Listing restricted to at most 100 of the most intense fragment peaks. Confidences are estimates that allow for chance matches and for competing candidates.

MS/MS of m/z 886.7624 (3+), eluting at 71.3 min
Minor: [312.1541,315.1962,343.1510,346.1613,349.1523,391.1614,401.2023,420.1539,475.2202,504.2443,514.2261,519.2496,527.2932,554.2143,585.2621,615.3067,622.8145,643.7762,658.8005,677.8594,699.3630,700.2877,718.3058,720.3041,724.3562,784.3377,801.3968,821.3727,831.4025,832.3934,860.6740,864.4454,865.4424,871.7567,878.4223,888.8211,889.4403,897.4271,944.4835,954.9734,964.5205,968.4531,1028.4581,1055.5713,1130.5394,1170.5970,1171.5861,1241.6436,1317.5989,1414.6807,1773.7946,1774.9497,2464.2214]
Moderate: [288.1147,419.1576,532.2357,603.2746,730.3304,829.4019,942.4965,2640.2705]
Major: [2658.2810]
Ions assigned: [(1130.5394, "y(10)"), (2464.2214, "y(23)"), (784.3377, "b(7)"), (897.4271, "b(8)"), (968.4531, "b(9)"), (585.2621, "b(11)(2+)"), (658.8005, "b(12)(2+)"), (954.9734, "b(18)(2+)"), (519.2496, "b(10)-H2O(2+)"), (2658.2810, "parent")]
Candidate peptides:
* [Carbamidomethyl]-HTC[Carbamidomethyl]GGTLIASNFVLTAAHC[Carbamidomethyl]ISNTR (0.20)
* H[Carbamidomethyl]TC[Carbamidomethyl]GGTLIASNFVLTAAHC[Carbamidomethyl]ISNTR (0.10)
* something else (0.70)
Same sequence; the site is what is uncertain.
Observed mass: 2657.265 Da

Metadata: Enzyme used for proteolysis: trypsin.